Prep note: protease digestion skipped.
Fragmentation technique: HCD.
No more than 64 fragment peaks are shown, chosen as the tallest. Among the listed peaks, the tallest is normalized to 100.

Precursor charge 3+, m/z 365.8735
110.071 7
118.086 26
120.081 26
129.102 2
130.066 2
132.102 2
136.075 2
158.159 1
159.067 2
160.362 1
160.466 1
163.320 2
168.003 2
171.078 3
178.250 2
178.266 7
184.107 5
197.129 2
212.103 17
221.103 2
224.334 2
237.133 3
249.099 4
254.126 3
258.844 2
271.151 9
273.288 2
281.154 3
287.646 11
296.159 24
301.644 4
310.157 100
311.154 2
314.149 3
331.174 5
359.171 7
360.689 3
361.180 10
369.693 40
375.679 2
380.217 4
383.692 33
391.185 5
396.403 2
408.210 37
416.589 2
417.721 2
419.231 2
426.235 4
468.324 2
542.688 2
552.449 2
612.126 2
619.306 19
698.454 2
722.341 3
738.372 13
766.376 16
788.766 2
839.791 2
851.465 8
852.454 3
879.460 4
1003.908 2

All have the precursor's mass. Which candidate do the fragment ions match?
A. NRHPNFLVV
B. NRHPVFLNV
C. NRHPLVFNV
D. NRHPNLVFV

Final answer: A, NRHPNFLVV.

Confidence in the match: high, 99%
Ions assigned:
118.086: y1
271.151: b2
408.210: b3
619.306: b5
310.157: b5++
766.376: b6
383.692: b6++
879.460: b7
254.126: b2-NH3
391.185: b3-NH3
301.644: b5-NH3++
380.217: a3
851.465: a7
184.107: internal-PN-CO
212.103: internal-PN
359.171: internal-PNF
110.071: H immonium
120.081: F immonium